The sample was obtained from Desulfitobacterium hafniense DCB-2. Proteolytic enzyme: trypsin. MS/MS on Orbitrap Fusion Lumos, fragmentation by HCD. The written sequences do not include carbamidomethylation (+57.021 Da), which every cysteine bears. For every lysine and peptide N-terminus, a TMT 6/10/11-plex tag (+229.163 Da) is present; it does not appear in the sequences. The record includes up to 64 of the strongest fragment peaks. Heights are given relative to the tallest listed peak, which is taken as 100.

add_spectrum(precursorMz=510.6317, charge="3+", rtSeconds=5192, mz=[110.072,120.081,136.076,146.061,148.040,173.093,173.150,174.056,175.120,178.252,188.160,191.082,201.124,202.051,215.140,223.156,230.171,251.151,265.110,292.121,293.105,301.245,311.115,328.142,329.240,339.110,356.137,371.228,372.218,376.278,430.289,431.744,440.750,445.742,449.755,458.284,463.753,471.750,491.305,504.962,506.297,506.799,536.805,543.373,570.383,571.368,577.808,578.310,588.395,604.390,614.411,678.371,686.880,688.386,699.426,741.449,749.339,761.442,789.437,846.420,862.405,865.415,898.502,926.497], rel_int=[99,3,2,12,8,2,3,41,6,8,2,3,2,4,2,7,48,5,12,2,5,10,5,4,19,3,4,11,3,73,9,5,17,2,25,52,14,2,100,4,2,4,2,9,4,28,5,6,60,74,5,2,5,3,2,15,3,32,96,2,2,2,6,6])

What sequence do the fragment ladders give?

Precursor m/z 510.6317, charge 3+, neutral mass 1528.873 Da.

y ladder, read from the C-terminal end, beginning with water plus a proton (19.018):
y1 376.278: +357.260 = K(+229.16)
y2 491.305: +115.027 = D
y3 604.390: +113.085 = L/I
y4 741.449: +137.059 = H
Step from the final y ion to the whole peptide (MH+): 788.43 = a stretch that the mass alone does not identify

b-ion ladder, read starting at the N-terminus, from a single proton (1.007):
b1 329.240: +328.233 = V with the terminal +229.16
b2 458.284: +129.044 = E
b3 571.368: +113.084 = L/I
b(n) 789.437: +218.069 = possibly A + M(+15.99), or M + S (order not shown)
b(n) 926.497: +137.060 = H
Delta mass, final b ion to full peptide (MH+ minus water): 585.37 = a stretch that the mass alone does not identify

Together the steps give VEL<gap 218.069>HLDK, with each open stretch written as its mass. I and L are not distinguished.

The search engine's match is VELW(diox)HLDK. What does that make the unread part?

218.069: W(diox), 218.069 by calculation
Peptide mass: 1528.866 Da (calculated).

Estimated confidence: good, 90%
Peak assignments:
m/z 110.072: immonium H
m/z 223.156: int. HL-CO
m/z 230.171: intact tag
m/z 251.151: int. HL
m/z 301.245: a1
m/z 328.142: int. W(diox)H-CO
m/z 329.240: b1
m/z 356.137: int. W(diox)H
m/z 371.228: y4++
m/z 376.278: y1
m/z 430.289: a2
m/z 458.284: b2
m/z 463.753: b5++
m/z 471.750: y5-NH3++
m/z 491.305: y2
m/z 536.805: y6++
m/z 543.373: a3
m/z 571.368: b3
m/z 577.808: b7++
m/z 578.310: b7++ isotope
m/z 604.390: y3
m/z 741.449: y4
m/z 761.442: a4
m/z 789.437: b4
m/z 898.502: a5
m/z 926.497: b5